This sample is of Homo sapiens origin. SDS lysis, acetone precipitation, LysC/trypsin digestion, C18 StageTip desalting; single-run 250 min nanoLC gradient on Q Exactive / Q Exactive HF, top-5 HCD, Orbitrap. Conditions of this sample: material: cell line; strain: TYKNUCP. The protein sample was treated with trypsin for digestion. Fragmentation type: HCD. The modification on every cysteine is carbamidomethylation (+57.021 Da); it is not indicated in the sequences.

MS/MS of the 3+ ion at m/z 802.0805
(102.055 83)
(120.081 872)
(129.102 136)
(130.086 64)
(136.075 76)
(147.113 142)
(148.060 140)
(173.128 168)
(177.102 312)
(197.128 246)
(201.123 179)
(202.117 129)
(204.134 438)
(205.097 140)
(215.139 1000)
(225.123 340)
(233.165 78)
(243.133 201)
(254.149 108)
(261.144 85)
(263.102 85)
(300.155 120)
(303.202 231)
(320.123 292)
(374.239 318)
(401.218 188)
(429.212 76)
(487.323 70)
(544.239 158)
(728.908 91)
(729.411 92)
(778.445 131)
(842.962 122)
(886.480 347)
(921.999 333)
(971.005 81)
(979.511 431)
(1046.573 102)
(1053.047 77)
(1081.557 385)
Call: ELGFDASEVELTRNNELIAVGK
Conf.: very strong
Alternative assignments: none
PTMs: none
Formula: C104H170N28O37
Precursor error: -3.5 ppm
Bond coverage: 13 of 21
Taxon: Homo sapiens
Residues the ladder does not order: E1-L2, E10-L17
Identified fragments:
ion	m/z
a2	215.14
immonium F	120.08
y2	204.13
y18(2+)	979.51
y20(2+)	1081.56
y16(2+)	886.48
b2-H2O	225.12
y17(2+)	922.00
y4	374.24
int(GF-CO)	177.10
int(GFD)	320.12
y3	303.20
b2	243.13
b5-H2O	544.24
y1	147.11
int(GF)	205.10
y1-H2O	129.10
y14(2+)	778.45
y15(2+)	842.96
b3	300.16
y13(2+) 13C	729.41
y13(2+)	728.91
int(FD)	263.10
a1	102.06
y18-NH3(2+)	971.01
y19(2+)	1053.05
b4-H2O	429.21
y5	487.32
y1-NH3	130.09